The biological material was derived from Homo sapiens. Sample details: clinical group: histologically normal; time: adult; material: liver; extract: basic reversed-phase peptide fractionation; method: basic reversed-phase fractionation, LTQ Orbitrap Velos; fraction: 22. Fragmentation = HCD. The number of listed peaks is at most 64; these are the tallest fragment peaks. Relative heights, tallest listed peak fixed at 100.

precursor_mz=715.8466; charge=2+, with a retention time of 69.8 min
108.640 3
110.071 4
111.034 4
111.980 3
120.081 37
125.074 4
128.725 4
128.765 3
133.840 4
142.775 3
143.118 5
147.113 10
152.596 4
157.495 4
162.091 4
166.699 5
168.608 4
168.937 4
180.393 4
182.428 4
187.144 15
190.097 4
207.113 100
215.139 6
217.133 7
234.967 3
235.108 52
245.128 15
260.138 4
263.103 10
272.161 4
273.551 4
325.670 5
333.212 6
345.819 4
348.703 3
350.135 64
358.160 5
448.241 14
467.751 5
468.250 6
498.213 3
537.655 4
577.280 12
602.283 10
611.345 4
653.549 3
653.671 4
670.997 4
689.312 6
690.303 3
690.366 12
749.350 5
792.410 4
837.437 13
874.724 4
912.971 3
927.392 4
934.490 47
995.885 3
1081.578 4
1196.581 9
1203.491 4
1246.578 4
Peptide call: SFDFPFLEDSVK
Confidence in the match: 0.99
Other possibilities: none found
Modifications: none
Chemical formula: C68H95N13O21
Monoisotopic mass: 1429.6765 Da
Matched intensity: 70%
Organism: Homo sapiens
Order taken from the database: S1-F2, S10-V11
Peak identities:
a2: 207.113
b3: 350.135
b2: 235.108
y8: 934.490
imm F: 120.081
internal FP: 245.128
y4: 448.241
y7: 837.437
y5: 577.280
y6: 690.366
internal PFLED: 602.283
internal FD: 263.103
y1: 147.113
y10: 1196.581
internal FP-CO: 217.133
internal PFLEDS: 689.312
y3: 333.212
y8++: 467.751
internal LED: 358.160